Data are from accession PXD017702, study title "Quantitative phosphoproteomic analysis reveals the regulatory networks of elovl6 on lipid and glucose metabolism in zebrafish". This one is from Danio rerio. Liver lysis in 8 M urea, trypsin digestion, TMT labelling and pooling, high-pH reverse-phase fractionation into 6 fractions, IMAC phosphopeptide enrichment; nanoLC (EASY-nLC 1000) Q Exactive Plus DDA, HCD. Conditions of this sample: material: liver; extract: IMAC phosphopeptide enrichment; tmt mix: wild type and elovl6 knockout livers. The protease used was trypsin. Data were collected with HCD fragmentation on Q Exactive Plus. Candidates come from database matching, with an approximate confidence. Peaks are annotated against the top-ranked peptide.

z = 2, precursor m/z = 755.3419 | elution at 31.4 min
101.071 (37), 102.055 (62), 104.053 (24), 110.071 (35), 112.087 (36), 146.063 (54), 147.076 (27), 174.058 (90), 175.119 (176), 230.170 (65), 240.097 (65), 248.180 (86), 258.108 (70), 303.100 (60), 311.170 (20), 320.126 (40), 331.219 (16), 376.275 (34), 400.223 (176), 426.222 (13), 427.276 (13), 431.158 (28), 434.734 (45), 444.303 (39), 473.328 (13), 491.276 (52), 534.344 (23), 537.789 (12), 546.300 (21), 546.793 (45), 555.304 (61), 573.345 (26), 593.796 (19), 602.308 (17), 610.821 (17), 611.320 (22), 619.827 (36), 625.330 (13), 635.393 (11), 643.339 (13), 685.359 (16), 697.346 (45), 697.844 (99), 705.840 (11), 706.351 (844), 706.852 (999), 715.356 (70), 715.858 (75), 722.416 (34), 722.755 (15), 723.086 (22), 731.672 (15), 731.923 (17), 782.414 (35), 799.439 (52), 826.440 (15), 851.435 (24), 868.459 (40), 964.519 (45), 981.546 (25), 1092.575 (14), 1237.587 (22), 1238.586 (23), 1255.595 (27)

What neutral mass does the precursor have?
Mass (neutral) 1508.669 Da, computed as (m/z − 1.00728) × 2.

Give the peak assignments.
imm Q (101.071), imm E (102.055), imm M (104.053), imm R-NH3 (112.087), a1 (146.063), b1 (174.058), y1 (175.119), EQ-H2O internal (240.097), EQ internal (258.108), b2 (303.100), y2 (331.219), y6++ (400.223), y3-NH3 (427.276), b3 (431.158), y7-H3PO4++ (434.734), y3 (444.303), y8-H3PO4++ (491.276), y9-H3PO4++ (555.304), y4 (573.345), y10-H3PO4++ (619.827), PEEIR internal (625.330), y5-NH3 (685.359), precursor-H3PO4++ (706.351), precursor-H3PO4++ isotope (706.852), y6-NH3 (782.414), y6 (799.439), y7-H3PO4 (868.459), y8-H3PO4 (981.546), b10-H3PO4 (1237.587), b10-H3PO4 isotope (1238.586)

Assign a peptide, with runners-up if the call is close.
[+42.0106]-MEQLS[+79.9663]PEEIRR
P(correct): 0.99